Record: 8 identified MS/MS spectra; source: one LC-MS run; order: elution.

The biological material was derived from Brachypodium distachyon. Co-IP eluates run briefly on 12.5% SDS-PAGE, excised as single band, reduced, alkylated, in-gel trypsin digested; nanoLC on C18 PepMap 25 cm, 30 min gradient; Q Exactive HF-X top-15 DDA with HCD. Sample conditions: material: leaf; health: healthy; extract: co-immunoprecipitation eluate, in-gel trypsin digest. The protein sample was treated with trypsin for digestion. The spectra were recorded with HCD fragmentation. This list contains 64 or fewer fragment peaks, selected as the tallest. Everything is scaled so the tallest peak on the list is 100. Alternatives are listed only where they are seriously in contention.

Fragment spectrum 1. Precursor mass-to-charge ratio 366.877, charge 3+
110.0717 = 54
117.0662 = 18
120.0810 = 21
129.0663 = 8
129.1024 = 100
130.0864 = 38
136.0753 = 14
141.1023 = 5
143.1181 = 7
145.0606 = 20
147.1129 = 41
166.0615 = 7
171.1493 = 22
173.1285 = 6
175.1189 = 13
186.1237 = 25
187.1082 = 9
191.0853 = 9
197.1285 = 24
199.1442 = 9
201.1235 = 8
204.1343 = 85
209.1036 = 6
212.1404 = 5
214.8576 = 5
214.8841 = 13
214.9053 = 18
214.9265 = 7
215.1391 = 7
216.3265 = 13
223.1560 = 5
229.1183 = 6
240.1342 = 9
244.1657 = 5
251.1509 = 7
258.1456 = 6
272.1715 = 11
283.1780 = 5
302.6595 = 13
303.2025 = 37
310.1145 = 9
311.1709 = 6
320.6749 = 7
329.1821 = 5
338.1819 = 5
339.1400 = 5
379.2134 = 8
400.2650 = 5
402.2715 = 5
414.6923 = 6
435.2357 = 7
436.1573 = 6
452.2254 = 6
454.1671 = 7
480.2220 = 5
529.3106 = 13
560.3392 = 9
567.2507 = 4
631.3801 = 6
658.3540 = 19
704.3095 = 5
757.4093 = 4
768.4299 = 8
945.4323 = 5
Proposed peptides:
1) ELVVEEKPR (90%)
Theoretical neutral mass: 1097.6081 Da; Protein: 1,4-alpha-glucan branching enzyme (LOC100831694, A0A0Q3I8Q1)
Ion assignments: y1 = 175.1189, y2 = 272.1715, y3 = 400.2650, y4 = 529.3106, y5 = 658.3540, y6 = 757.4093, y6^2 = 379.2134, y5-18^2 = 320.6749, a2 = 215.1391
Likely interfering peptide: MSGGDHIHAGTVVGK (4+), giving y1 = 147.1129, y2 = 204.1343, y3 = 303.2025, y4 = 402.2715, y6 = 560.3392, y7 = 631.3801

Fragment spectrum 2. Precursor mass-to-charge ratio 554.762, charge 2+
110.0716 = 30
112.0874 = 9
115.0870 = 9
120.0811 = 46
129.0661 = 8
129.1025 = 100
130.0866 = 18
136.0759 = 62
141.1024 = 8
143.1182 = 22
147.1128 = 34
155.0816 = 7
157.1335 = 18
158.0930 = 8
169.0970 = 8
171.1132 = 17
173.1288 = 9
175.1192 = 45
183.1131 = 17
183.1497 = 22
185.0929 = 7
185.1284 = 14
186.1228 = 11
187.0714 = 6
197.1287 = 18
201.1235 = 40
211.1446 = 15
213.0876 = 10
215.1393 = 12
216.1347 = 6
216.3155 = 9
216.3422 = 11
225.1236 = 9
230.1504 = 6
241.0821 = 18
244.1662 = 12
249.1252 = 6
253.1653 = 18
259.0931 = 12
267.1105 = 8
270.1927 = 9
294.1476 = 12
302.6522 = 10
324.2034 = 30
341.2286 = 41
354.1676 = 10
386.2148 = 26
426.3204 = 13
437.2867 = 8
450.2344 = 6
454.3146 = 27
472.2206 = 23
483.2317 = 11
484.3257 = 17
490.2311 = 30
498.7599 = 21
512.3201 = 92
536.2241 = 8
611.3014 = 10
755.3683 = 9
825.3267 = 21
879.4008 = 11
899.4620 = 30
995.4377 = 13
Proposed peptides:
1) LGLSEDEMSK (90%)
Theoretical neutral mass: 1107.5118 Da; Protein: glutamate synthase (NADH) (LOC100832857, I1HQF1)
Ion assignments: y1 = 147.1128, y7 = 825.3267, y9 = 995.4377, b2 = 171.1132, y1-18 = 129.1025, y1-17 = 130.0866, y2-18 = 216.1347, a2 = 143.1182

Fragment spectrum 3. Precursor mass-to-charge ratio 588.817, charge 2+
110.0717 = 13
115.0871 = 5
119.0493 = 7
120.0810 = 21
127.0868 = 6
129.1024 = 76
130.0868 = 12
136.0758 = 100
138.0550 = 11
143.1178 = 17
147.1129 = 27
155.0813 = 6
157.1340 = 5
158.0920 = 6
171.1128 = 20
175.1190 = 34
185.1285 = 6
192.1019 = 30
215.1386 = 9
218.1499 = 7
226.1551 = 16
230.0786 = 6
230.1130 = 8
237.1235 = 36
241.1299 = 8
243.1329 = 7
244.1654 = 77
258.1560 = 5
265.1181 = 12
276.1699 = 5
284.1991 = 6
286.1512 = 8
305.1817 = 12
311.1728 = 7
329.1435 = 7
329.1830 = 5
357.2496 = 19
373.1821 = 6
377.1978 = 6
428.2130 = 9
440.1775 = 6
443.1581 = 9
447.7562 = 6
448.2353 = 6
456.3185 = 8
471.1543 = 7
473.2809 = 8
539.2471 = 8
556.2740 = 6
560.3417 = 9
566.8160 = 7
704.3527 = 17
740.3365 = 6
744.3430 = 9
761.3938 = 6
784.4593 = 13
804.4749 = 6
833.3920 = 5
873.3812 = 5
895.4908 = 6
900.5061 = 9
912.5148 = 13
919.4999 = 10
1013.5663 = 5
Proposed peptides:
1) YTQDNVVLPK (99%)
Theoretical neutral mass: 1175.6186 Da; Protein: Riboflavin synthase (LOC100840951, I1IHS9)
Ion assignments: y1 = 147.1129, y2 = 244.1654, y3 = 357.2496, y4 = 456.3185, y7 = 784.4593, y8 = 912.5148, y9 = 1013.5663, b2 = 265.1181, y1-18 = 129.1024, y1-17 = 130.0868, y2-18 = 226.1551, y8-17 = 895.4908, y8-18^2 = 447.7562, a2 = 237.1235, DNV internal = 329.1435, DNVV internal = 428.2130, immonium Y = 136.0758

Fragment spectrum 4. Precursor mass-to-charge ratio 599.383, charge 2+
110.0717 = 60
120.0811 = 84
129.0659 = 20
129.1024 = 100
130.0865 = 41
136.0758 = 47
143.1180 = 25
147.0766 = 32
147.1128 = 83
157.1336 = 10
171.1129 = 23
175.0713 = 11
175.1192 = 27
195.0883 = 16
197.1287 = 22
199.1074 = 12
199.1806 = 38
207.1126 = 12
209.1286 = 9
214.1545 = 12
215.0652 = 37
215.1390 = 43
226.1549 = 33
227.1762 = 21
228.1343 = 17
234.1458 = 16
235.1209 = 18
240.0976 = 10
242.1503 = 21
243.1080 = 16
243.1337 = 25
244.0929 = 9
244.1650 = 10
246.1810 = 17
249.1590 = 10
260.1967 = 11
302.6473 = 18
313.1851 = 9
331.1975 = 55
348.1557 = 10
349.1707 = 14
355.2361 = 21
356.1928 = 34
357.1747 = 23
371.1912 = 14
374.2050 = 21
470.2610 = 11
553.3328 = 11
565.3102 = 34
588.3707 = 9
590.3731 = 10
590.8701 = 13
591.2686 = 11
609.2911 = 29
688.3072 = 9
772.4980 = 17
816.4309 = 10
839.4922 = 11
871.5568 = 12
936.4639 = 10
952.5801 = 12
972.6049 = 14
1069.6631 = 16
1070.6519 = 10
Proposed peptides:
1) KPTVAISAALVK (99%)
Theoretical neutral mass: 1196.7493 Da; Protein: Elongation factor Ts, mitochondrial (LOC100836461, I1HXX8)
Ion assignments: y1 = 147.1128, y2 = 246.1810, y6 = 588.3707, y8 = 772.4980, y9 = 871.5568, y10 = 972.6049, y11 = 1069.6631, b2 = 226.1549, b9 = 839.4922, b10 = 952.5801, y1-18 = 129.1024, y1-17 = 130.0865, b2-17 = 209.1286, p-18^2 = 590.3731, p-17^2 = 590.8701, AALV internal = 355.2361

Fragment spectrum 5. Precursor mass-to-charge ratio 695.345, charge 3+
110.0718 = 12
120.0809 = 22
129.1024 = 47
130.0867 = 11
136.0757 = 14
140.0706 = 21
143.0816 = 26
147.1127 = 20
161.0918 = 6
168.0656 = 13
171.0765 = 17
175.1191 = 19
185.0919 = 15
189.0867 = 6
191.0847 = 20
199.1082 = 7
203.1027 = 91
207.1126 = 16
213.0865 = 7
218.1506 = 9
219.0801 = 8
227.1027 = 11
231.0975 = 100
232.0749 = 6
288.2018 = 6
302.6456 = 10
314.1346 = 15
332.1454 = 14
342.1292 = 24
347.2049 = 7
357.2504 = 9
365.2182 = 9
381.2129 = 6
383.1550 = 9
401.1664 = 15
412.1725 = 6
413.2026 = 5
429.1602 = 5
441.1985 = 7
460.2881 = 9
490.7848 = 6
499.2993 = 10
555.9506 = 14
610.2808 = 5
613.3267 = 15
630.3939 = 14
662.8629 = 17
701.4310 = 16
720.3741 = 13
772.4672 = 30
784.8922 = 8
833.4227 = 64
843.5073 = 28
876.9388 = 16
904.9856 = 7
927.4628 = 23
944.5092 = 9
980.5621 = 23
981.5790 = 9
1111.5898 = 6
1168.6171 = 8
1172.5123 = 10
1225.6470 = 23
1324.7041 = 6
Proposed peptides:
1) TETSPEDVGGMHAAAGILTAR (99%)
Theoretical neutral mass: 2083.0004 Da; Protein: Pyruvate, phosphate dikinase (LOC100840523, A0A0Q3J0Y5)
Ion assignments: y1 = 175.1191, y3 = 347.2049, y4 = 460.2881, y6 = 630.3939, y7 = 701.4310, y8 = 772.4672, y9 = 843.5073, y10 = 980.5621, y10^2 = 490.7848, y12 = 1168.6171, y13 = 1225.6470, y13^2 = 613.3267, y14 = 1324.7041, y14^2 = 662.8629, y15^2 = 720.3741, y16^2 = 784.8922, y17^2 = 833.4227, y18^2 = 876.9388, y19^2 = 927.4628, b2 = 231.0975, b3 = 332.1454, b2-18 = 213.0865, b3-18 = 314.1346, b4-18 = 401.1664, a2 = 203.1027, AA internal = 143.0816, TS-28 internal = 161.0918, TS-18 internal = 171.0765, SP internal = 185.0919, TS internal = 189.0867, PE-28 internal = 199.1082, PE internal = 227.1027, PED internal = 342.1292, SPED internal = 429.1602, PEDV internal = 441.1985, immonium H = 110.0718

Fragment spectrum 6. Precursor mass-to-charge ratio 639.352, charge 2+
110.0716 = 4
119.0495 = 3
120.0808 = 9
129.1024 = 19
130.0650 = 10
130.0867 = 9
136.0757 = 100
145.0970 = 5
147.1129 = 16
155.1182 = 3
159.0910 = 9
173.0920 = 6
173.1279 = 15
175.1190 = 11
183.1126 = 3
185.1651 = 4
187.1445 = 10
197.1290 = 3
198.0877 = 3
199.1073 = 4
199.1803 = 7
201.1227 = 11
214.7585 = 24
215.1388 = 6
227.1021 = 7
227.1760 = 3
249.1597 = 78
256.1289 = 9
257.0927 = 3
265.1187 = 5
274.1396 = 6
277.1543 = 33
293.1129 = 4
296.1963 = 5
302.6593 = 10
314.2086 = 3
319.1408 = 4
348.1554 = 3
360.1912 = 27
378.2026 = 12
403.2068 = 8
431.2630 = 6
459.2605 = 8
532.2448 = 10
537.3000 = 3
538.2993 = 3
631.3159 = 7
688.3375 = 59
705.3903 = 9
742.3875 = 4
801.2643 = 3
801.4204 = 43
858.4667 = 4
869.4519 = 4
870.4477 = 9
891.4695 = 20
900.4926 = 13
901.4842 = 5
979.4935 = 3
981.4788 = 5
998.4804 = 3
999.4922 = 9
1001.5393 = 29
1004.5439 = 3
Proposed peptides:
1) YLTVLGVENNR (99%)
Theoretical neutral mass: 1276.6776 Da; Protein: PsbP C-terminal domain-containing protein (LOC100835059, I1IHH7)
Ion assignments: y1 = 175.1190, y3 = 403.2068, y4 = 532.2448, y5 = 631.3159, y6 = 688.3375, y7 = 801.4204, y8 = 900.4926, y9 = 1001.5393, b2 = 277.1543, b3 = 378.2026, b3-18 = 360.1912, b4-18 = 459.2605, a2 = 249.1597, TV-28 internal = 173.1279, TV-18 internal = 183.1126, LT-28 internal = 187.1445, LT-18 internal = 197.1290, TV internal = 201.1227, LT internal = 215.1388, LTV-18 internal = 296.1963, LTV internal = 314.2086, immonium Y = 136.0757

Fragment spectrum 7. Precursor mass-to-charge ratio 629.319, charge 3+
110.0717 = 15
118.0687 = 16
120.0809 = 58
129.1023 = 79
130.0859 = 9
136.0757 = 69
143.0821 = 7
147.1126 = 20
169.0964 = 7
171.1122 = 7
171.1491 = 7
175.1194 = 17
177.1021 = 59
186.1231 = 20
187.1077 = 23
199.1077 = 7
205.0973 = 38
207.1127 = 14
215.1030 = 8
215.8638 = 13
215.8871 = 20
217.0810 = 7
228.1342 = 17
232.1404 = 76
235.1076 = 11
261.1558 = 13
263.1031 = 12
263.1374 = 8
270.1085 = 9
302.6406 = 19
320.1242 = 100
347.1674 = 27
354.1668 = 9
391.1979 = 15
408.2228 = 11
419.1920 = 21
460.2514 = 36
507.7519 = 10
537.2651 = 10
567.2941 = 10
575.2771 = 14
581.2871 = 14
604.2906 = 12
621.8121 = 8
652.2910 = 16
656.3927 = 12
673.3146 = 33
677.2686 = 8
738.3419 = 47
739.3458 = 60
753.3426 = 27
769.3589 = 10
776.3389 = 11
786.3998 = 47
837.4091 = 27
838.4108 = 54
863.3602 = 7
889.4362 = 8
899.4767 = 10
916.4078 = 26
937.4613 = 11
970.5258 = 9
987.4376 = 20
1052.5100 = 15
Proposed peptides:
1) KQSAEELLAYTDEFNK (90%)
Theoretical neutral mass: 1884.9105 Da; Protein: GST N-terminal domain-containing protein (LOC100842990, I1H6R7)
Ion assignments: y1 = 147.1126, y2 = 261.1558, y3 = 408.2228, y4 = 537.2651, y5 = 652.2910, y6 = 753.3426, y7 = 916.4078, y8 = 987.4376, b6 = 673.3146, b7 = 786.3998, b8 = 899.4767, b9 = 970.5258, b10^2 = 567.2941, y1-18 = 129.1023, y1-17 = 130.0859, y3-17 = 391.1979, b2-18^2 = 120.0809, immonium Y = 136.0757

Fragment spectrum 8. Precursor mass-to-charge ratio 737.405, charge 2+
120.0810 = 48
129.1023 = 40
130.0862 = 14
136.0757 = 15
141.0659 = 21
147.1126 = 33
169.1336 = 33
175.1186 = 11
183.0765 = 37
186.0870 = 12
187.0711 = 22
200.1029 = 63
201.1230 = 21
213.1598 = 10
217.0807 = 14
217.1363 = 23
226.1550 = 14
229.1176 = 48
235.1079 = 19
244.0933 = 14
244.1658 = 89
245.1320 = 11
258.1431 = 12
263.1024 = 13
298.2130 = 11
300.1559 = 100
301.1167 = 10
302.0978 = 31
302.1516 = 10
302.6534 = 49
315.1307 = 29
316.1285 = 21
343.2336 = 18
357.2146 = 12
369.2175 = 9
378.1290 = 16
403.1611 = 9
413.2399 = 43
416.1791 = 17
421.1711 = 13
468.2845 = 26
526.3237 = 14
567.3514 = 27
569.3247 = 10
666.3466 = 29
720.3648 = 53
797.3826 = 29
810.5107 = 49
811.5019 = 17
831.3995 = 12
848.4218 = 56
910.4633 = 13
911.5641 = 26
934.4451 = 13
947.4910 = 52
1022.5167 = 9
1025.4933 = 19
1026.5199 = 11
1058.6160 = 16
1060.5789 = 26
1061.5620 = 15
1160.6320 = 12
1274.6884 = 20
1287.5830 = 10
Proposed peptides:
1) AQDTFTPISAVVPK (99%)
Theoretical neutral mass: 1472.7875 Da; Protein: Fumarylacetoacetase-like C-terminal domain-containing protein (LOC100837153, I1GLC4)
Ion assignments: y1 = 147.1126, y2 = 244.1658, y3 = 343.2336, y8 = 810.5107, y9 = 911.5641, y10 = 1058.6160, y12 = 1274.6884, b2 = 200.1029, b3 = 315.1307, b4 = 416.1791, y1-18 = 129.1023, y1-17 = 130.0862, y2-18 = 226.1550, b2-17 = 183.0765, SAV internal = 258.1431, SAVV internal = 357.2146, PISAV internal = 468.2845, PISAVV internal = 567.3514, immonium F = 120.0810
Likely interfering peptide: ANDFDLMYEQVK (2+), giving b2 = 186.0870, b3 = 301.1167, y5 = 666.3466, y6 = 797.3826, y8 = 1025.4933